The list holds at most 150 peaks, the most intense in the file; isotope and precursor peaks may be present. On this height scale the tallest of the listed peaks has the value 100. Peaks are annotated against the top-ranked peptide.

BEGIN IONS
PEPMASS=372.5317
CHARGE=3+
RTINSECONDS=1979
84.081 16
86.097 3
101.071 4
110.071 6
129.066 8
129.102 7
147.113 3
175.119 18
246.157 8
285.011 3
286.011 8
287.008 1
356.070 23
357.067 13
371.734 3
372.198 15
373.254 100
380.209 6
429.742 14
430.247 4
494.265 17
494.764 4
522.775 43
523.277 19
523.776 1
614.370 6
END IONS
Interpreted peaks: 522.775 = y9(2+), 523.277 = y9(2+) iso1, 175.119 = y1, 494.265 = y8(2+), 429.742 = y7(2+), 129.066 = b2, 246.157 = y2, 380.209 = y6(2+), 101.071 = a2, 494.764 = y8(2+) iso1, 430.247 = y7(2+) iso1, 523.776 = y9(2+) iso2
Top hit: AGEVVEREAR (confident, 99%)
Modified residues: none; Chemical formula: C45H78N16O17; Monoisotopic mass: 1114.5731 Da; Error: +0.2 ppm; Explained intensity: 41%; Bond coverage: 6 of 9; From protein: tRNA pseudouridine synthase B (truB, A5W985); Protein positions: 142-151; Taxon: Pseudomonas putida; Order taken from the database: V5-E8

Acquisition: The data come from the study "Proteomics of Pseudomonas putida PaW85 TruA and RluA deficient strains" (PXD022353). The analysed material came from Pseudomonas putida KT2440. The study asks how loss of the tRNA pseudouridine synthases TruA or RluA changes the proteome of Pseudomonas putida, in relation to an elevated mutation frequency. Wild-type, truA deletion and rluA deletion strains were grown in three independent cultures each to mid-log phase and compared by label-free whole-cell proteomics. Recorded for this sample: strain: PaW85 (KT2440 isogenic); material: whole cells; genotype: wild type; medium: M9 glucose + casamino acids; time: mid-log phase. enzyme=trypsin. The instrument in this experiment was LTQ Orbitrap XL.